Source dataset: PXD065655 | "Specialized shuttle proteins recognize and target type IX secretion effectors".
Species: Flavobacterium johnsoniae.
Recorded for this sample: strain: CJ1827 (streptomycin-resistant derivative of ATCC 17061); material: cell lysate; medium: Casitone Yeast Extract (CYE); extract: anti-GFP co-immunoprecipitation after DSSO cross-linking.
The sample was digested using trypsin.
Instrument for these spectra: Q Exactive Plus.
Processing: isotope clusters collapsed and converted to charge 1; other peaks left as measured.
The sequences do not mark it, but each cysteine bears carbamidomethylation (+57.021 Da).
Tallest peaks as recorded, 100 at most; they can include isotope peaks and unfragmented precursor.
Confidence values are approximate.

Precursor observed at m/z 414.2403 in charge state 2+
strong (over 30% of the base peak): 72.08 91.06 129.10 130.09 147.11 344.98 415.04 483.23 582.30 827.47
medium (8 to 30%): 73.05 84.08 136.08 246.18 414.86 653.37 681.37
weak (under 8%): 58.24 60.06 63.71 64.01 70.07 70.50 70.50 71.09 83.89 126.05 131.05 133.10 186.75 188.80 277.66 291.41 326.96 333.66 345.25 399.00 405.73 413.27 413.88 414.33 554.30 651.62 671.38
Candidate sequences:
1) RPNDVVK (very likely, 95%)
Elemental formula: C35H62N12O11 | Precursor error: -0.1 ppm | Share of listed intensity explained: 58% | Backbone bonds with an ion: 4 of 6 | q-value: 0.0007 | Observed mass: 826.466 Da
Fragment matches:
70.07: P immonium
72.08: V immonium
84.08: K-NH3 immonium
129.10: y1-H2O
130.09: y1-NH3
147.11: y1
246.18: y2
345.25: y3
405.73: precursor-NH3++
483.23: b4
554.30: a5
582.30: b5
653.37: a6
671.38: y6
681.37: b6
827.47: precursor